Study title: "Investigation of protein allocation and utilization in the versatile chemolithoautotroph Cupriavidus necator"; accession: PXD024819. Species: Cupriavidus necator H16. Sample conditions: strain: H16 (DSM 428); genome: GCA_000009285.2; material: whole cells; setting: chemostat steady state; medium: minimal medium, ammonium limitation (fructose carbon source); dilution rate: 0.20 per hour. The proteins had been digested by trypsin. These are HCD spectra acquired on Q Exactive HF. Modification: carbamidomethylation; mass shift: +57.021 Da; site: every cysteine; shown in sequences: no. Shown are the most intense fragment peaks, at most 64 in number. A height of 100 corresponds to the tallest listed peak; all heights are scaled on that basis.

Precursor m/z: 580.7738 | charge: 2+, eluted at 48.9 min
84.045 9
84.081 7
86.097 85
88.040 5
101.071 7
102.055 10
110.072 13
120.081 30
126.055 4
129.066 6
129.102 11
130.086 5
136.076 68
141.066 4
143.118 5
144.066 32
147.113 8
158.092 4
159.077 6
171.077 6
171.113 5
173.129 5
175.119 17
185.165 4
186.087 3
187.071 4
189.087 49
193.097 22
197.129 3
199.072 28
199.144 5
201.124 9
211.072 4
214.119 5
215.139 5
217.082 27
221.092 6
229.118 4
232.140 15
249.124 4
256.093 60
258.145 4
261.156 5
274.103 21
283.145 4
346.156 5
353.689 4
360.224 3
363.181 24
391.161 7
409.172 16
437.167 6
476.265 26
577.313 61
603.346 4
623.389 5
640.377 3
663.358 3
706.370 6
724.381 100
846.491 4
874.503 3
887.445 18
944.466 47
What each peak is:
  86.097 imm(L/I)
  88.040 a(1)
  120.081 imm(F)
  136.076 imm(Y)
  141.066 TG-H2O internal
  158.092 y(1)-NH3
  159.077 TG internal
  175.119 y(1)
  189.087 a(2)
  193.097 GY-CO internal
  197.129 TI-H2O internal
  199.072 b(2)-H2O
  215.139 TI internal
  217.082 b(2)
  221.092 GY internal
  232.140 y(2)
  249.124 FT internal
  256.093 b(3)-H2O
  274.103 b(3)
  346.156 y(3)-NH3
  353.689 y(6)-H2O(2+)
  363.181 y(3)
  409.172 a(4)
  437.167 b(4)
  476.265 y(4)
  577.313 y(5)
  706.370 y(6)-H2O
  724.381 y(6)
  887.445 y(7)
  944.466 y(8)
Candidates, best first:
1. DTGYFTIMGR - high, 99%
PTMs: none | Molecular formula: C51H77N13O16S | Calculated monoisotopic mass: 1159.5332 Da | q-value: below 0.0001 | Observed mass: 1159.533 Da | Order not shown by the fragments: D1-T2